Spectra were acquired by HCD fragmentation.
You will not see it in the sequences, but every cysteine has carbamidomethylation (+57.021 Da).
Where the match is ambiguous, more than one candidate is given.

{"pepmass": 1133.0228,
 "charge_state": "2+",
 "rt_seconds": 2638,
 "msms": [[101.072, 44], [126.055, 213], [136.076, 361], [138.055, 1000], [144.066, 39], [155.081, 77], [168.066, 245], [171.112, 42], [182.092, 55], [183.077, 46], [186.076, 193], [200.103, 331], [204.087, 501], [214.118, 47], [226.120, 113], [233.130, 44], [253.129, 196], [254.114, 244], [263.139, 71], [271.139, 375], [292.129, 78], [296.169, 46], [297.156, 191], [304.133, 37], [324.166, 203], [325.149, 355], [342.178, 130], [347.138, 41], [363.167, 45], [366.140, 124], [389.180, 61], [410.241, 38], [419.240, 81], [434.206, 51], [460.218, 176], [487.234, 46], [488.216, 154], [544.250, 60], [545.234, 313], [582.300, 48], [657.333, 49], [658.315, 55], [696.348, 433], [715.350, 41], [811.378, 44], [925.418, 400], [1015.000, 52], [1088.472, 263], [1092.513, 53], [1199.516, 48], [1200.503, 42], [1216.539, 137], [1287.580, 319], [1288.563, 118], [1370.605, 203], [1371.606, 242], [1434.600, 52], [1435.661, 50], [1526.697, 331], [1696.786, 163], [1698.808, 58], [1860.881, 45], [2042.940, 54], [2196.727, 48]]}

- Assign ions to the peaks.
  696.348 is y(5); 925.418 is y(8); 271.139 is b(3); 136.076 is imm(Y); 325.149 is b(4)-17; 1526.697 is y(14)-64; 200.103 is b(2); 1287.580 is y(11); 545.234 is b(6)-17; 1088.472 is y(9); 254.114 is b(3)-17; 1371.606 is y(12)-64 M+1; 324.166 is b(4)-18; 1370.605 is y(12)-64; 253.129 is b(3)-18; 488.216 is b(5)-17; 1216.539 is y(10); 342.178 is b(4); 419.240 is y(3); 292.129 is QY internal; 263.139 is y(2); 544.250 is b(6)-18; 658.315 is b(7)-17; 182.092 is b(2)-18; 1434.600 is y(12); 657.333 is b(7)-18; 1199.516 is y(10)-17; 582.300 is y(4); 214.118 is AAA internal; 183.077 is b(2)-17; 487.234 is b(5)-18; 363.167 is AQY internal; 811.378 is y(6); 101.072 is a(1); 171.112 is GL internal; 715.350 is b(8)-17; 347.138 is M(ox)AQ internal; 304.133 is GVM(ox) internal

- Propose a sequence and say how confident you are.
  QAAAYGLGVM(ox)AQYGGDNYRPF
Confidence: 0.99

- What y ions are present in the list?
  y2, y3, y4, y5, y6, y8, y9, y10, y11 and y12.

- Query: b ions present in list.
  b2, b3 and b4.

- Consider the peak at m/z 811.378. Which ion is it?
  Peak at m/z 811.378, assigned y(6): the last 6 residues (DNYRPF), charge 1+.